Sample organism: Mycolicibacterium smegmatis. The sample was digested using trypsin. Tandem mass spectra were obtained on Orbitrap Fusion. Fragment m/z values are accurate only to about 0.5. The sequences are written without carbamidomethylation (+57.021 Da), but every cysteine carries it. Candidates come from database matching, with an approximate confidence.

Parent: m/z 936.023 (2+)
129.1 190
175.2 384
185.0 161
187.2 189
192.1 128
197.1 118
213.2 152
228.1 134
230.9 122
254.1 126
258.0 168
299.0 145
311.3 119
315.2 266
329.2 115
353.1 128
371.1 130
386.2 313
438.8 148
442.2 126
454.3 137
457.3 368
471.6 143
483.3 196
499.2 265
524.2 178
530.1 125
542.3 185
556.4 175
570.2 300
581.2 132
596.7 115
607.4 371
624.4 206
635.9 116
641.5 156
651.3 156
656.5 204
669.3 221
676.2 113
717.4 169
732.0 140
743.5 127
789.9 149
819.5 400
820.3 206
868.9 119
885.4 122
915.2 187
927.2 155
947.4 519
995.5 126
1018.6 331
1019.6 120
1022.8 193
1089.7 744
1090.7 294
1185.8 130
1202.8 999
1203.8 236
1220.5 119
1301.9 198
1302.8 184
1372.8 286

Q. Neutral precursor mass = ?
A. Neutral mass: 1870.031 Da; formula: (m/z − 1.00728) × 2.

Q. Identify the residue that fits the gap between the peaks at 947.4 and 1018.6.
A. The gap amounts to 71.2; the matching residue is alanine (A) at residue mass 71.0.

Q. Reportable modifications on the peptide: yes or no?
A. No.

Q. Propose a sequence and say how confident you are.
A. LAGEQAVLAAKPDAYVVR (99%)

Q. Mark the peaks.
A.
mz,ion
175.2,y1+ +R
607.4,y5+
819.5,y7+ +PD
947.4,y8+ +K
1018.6,y9+ +A
1089.7,y10+ +A
1202.8,y11+ +L
1301.9,y12+ +V
1372.8,y13+ +A
185.0,b2+ +LA
371.1,b4+ +GE
499.2,b5+ +Q
570.2,b6+ +A
669.3,b7+ +V
353.1,b4-H2O+
651.3,b7-H2O+
542.3,a6+
641.5,a7+
927.2,precursor-H2O++
820.3,y7+ isotope
1019.6,y9+ isotope
1090.7,y10+ isotope
1203.8,y11+ isotope
1302.8,y12+ isotope

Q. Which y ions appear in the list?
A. y1, y5, y7, y8, y9, y10, y11, y12 and y13.